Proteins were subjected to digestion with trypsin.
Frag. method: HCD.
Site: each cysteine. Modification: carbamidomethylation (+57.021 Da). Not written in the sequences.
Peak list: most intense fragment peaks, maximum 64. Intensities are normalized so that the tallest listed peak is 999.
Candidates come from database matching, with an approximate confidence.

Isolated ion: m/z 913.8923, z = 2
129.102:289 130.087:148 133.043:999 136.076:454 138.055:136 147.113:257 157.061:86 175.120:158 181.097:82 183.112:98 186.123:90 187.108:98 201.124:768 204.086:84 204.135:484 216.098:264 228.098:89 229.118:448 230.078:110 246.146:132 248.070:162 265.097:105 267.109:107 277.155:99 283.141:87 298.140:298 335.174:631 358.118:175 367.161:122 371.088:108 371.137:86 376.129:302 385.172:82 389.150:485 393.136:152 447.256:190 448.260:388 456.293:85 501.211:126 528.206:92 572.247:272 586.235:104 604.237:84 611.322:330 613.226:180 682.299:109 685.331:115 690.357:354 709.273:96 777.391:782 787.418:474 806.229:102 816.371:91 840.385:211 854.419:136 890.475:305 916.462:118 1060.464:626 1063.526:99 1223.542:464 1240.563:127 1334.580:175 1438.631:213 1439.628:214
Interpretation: DLCSQYGYNDYLMGK
Chance of being right: 99%
Molecular formula: C79H115N19O27S2
Monoisotopic mass: 1825.7651 Da
Error: +2.7 ppm
Matched intensity: 61%
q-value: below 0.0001
Neutral mass: 1825.770 Da
Identified fragments:
147.113  y1
204.135  y2
335.174  y3
448.260  y4
611.322  y5
840.385  y7
1060.464  y9
1223.542  y10
1438.631  y12
229.118  b2
389.150  b3
604.237  b5
129.102  y1-H2O
130.087  y1-NH3
186.123  y2-H2O
187.108  y2-NH3
1334.580  y11-NH3
371.137  b3-H2O
586.235  b5-H2O
201.124  a2
216.098  internal SQ
230.078  internal ND
248.070  internal CS
277.155  internal YL
358.118  internal CSQ-H2O
376.129  internal CSQ
133.043  imm. C(cam)
136.076  imm. Y
1439.628  y12 M+1
Looks chimeric with: AYHEALSVNDITNSCFEPANQMVK, charge 3, m/z 913.42; its peaks: b4 501.211, b5 572.247, b6 685.331, y6 690.357, y7 787.418, y8 916.462, y9 1063.526